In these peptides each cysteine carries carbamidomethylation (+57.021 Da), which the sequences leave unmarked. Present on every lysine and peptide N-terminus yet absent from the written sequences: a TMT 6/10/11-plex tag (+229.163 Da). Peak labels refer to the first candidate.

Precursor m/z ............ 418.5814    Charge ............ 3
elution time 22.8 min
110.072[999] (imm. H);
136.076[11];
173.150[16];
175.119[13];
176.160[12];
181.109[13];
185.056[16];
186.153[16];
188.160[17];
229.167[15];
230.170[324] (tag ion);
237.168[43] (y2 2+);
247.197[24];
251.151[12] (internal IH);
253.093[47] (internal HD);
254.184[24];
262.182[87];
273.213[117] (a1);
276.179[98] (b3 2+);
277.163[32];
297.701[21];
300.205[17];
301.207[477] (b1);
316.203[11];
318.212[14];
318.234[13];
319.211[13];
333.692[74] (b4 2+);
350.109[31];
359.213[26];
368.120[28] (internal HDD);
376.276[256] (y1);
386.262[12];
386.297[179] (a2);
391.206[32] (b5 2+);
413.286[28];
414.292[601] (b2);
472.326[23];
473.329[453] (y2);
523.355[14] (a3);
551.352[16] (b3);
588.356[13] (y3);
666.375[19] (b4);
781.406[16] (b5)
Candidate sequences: {"AIHDDPK": "confident"}
PTMs: only the fixed ones
Calculated monoisotopic mass: 1252.7181 Da
Mass error: +3.4 ppm
Cleavages seen: 6 of 6
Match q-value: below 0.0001
Stretches of unproven order: none

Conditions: Taxon: Mus musculus. The sample: material: skeletal muscle. Protease used: trypsin. These spectra were measured on Q Exactive HF.